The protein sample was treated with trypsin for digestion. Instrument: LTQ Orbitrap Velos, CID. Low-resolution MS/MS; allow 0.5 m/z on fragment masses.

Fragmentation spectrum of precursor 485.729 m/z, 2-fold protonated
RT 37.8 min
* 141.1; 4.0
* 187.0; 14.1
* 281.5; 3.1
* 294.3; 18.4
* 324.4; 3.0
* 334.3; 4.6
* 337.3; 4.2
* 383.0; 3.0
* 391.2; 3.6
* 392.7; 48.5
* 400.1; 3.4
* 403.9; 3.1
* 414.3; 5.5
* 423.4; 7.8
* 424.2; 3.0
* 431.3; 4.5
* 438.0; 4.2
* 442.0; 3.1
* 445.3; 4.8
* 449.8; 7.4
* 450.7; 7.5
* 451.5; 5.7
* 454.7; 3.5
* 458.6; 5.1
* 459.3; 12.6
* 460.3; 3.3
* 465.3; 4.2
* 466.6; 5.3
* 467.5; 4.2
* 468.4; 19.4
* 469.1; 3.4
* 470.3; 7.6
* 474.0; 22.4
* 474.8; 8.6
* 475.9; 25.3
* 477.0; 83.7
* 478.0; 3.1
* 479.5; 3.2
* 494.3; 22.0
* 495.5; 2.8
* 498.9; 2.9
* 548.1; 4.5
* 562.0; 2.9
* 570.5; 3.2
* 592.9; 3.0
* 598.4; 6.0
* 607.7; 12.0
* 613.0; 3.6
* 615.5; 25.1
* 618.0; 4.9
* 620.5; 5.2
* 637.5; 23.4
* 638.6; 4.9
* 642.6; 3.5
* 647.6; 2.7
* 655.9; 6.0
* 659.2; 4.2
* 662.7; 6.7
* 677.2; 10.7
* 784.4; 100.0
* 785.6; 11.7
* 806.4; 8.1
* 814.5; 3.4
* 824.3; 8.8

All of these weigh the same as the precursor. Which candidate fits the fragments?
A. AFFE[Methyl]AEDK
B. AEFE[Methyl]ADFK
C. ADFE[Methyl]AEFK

Selected: C, ADFE[Methyl]AEFK. Matches among the b and y ions: 3 for A, 5 for B and 13 for C.

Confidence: high
What each peak is: b2+ at 187.0; y2+ at 294.3; b3+ at 334.3; y6++ at 392.7; y3+ at 423.4; y3+ iso1 at 424.2; b4-H2O+ at 459.3; b4-H2O+ iso1 at 460.3; prec-H2O++ at 477.0; y4+ at 494.3; b5+ at 548.1; y5+ at 637.5; y5+ iso1 at 638.6; b6-H2O+ at 659.2; b6+ at 677.2; y6+ at 784.4; y6+ iso1 at 785.6; b7-H2O+ at 806.4; b7+ at 824.3